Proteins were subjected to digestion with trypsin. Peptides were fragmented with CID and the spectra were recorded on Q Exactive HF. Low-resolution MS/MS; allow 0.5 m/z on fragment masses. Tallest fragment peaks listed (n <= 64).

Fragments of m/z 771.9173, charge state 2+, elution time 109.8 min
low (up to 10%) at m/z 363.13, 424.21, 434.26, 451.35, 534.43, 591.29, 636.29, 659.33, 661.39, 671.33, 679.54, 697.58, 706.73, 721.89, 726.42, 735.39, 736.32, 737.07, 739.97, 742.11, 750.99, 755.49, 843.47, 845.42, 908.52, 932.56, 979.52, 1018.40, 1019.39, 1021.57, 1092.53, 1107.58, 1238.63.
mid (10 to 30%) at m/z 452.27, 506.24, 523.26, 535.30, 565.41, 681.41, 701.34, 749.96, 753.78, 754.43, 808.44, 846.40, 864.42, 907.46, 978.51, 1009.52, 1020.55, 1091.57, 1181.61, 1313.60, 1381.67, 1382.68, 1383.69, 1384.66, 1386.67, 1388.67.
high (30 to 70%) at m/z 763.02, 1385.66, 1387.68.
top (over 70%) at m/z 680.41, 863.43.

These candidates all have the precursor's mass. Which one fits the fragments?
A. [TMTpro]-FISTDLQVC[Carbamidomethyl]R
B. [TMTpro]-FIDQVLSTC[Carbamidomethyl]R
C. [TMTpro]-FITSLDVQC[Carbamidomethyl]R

B, that is, [TMTpro]-FIDQVLSTC[Carbamidomethyl]R.

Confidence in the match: confident, 99%
Annotation:
424.21 a1
452.27 b1
506.24 y4-NH3
523.26 y4
565.41 b2
636.29 y5
680.41 b3
681.41 b3 M+1
735.39 y6
763.02 prec-H2O²⁺
808.44 b4
845.42 y7-H2O
846.40 y7-NH3
863.43 y7
864.42 y7 M+1
907.46 b5
908.52 b5 M+1
978.51 y8
979.52 y8 M+1
1020.55 b6
1021.57 b6 M+1
1091.57 y9
1092.53 y9 M+1
1107.58 b7